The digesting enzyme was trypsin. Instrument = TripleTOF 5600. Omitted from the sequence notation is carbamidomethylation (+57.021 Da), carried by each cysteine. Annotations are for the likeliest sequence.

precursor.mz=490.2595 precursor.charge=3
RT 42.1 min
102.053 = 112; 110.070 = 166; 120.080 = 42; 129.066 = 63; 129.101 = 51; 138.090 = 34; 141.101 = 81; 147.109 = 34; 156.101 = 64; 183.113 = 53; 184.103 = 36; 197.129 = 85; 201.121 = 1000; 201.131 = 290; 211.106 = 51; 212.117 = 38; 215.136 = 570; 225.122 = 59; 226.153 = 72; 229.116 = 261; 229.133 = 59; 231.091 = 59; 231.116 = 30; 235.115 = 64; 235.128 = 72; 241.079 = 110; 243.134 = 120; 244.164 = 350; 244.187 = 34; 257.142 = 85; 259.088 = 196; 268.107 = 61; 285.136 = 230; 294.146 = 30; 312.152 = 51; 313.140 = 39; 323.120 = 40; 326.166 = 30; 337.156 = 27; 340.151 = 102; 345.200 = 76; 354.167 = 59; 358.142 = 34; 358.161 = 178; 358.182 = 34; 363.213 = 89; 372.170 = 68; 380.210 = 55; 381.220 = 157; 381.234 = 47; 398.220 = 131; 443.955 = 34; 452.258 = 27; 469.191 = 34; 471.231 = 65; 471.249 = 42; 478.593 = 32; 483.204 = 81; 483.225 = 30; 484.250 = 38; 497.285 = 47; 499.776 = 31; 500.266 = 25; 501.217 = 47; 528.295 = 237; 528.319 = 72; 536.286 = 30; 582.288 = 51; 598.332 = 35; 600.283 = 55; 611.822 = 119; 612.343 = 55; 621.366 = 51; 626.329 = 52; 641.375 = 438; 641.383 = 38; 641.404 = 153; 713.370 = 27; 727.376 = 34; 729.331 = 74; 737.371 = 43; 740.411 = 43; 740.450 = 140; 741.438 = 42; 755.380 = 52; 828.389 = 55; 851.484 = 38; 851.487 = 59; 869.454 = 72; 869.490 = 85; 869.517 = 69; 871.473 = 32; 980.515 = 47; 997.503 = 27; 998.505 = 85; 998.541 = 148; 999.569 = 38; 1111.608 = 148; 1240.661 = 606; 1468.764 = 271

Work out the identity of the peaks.
110.07 is imm H | 120.08 is imm F | 129.10 is y1-H2O+ | 201.12 is a2+ | 211.11 is b2-H2O+ | 225.12 is internal LE-H2O | 229.12 is b2+ | 243.13 is internal LE | 244.16 is y2+ | 257.14 is internal FH-CO | 285.14 is internal FH | 340.15 is b3-H2O+ | 358.16 is b3+ | 363.21 is y3-H2O+ | 381.22 is y3+ | 398.22 is internal LFH | 471.25 is b4+ | 484.25 is parent-H2O+++ | 497.29 is internal VLFH | 499.78 is y8++ | 501.22 is internal EIEE | 528.30 is y4+ | 582.29 is b5-H2O+ | 600.28 is b5+ | 611.82 is y10-H2O++ | 641.38 is y5+ | 729.33 is b6+ | 740.45 is y6+ | 828.39 is b7+ | 851.48 is y7-H2O+ | 869.49 is y7+ | 980.52 is y8-H2O+ | 998.54 is y8+ | 1111.61 is y9+ | 1240.66 is y10+ | 1468.76 is parent+

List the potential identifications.
DLEIEEVLFHPK, 99%

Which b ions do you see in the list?
b2, b3, b4, b5, b6 and b7.